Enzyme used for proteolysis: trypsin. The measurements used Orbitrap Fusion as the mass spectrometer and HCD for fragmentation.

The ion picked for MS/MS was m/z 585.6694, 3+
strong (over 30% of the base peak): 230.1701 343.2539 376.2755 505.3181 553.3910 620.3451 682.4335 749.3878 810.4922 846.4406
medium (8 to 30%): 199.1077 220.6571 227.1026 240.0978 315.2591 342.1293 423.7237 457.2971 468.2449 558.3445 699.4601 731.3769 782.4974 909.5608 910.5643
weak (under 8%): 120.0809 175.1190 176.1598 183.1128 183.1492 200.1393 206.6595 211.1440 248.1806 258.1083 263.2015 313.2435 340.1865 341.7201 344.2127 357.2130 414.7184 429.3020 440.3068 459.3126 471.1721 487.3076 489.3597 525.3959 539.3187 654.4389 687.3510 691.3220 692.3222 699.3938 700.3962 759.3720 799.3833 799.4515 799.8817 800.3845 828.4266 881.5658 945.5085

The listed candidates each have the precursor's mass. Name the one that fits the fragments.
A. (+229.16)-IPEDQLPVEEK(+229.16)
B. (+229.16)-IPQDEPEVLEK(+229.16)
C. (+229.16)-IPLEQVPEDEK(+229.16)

It's C: (+229.16)-IPLEQVPEDEK(+229.16). Per candidate, the matched b and y ions number 4 for A, 4 for B and 13 for C.

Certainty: 0.99
Marked peaks:
  183.15 internal PL-CO
  199.11 internal PE-CO
  211.14 internal PL
  227.10 internal PE
  230.17 intact tag
  240.10 internal EQ-H2O
  258.11 internal EQ
  315.26 a1
  340.19 internal PLE
  342.13 internal PED
  343.25 b1
  376.28 y1
  414.72 y5-H2O++
  423.72 y5++
  440.31 b2
  468.24 internal PLEQ
  471.17 internal PEDE
  487.31 y2-H2O
  505.32 y2
  525.40 a3
  553.39 b3
  620.35 y3
  654.44 a4
  682.43 b4
  731.38 y4-H2O
  749.39 y4
  782.50 a5
  810.49 b5
  828.43 y5-H2O
  846.44 y5
  881.57 a6
  909.56 b6
  910.56 b6 iso1
  945.51 y6